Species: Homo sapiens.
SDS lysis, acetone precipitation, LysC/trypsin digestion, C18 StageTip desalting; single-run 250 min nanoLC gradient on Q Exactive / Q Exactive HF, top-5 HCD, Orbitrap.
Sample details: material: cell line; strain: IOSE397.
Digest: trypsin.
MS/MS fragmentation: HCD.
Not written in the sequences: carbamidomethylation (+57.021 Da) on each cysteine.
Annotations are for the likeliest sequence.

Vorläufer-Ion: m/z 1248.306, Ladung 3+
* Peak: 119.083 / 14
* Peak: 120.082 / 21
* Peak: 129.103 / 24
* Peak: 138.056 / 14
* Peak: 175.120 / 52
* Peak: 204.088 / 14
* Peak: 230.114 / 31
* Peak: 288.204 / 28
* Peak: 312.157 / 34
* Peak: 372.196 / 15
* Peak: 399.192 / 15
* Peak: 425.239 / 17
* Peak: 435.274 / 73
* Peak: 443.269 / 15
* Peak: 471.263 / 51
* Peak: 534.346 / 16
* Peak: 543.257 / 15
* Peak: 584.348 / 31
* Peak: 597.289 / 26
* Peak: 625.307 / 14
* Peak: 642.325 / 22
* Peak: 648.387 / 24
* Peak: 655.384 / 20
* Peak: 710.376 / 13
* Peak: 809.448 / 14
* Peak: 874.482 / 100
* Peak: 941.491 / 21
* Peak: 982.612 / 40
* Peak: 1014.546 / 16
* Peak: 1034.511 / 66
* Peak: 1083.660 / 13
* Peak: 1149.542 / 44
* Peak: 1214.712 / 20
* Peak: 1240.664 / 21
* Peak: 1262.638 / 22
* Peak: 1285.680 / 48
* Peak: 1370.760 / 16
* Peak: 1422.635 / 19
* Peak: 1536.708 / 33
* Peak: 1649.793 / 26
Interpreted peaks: 874.48 -> y(7), 435.27 -> y(3), 1034.51 -> y(8), 175.12 -> y(1), 1285.68 -> b(12), 1149.54 -> y(9), 312.16 -> int(PVD), 1536.71 -> y(12), 230.11 -> b(2), 288.20 -> y(2), 597.29 -> int(PTSPVD), 1649.79 -> y(13), 648.39 -> y(5), 1262.64 -> y(10), 642.33 -> b(6), 120.08 -> imm F, 941.49 -> b(18)++, 1422.64 -> y(11), 425.24 -> int(PVDL), 534.35 -> y(4), 399.19 -> int(SPVD), 543.26 -> b(5), 625.31 -> b(6)-NH3
Candidates, best first:
1) TQGQQVSSLKDLPTSPVDLVINCLDCPENVFLR - very high, 99%
Modifications: only the fixed ones | Bonds covered: 17 of 32 | Species: Homo sapiens | Stretches of unproven order: T1-Q2, G3-Q5, S7-L12, P13-D18, L19-V20, P27-E28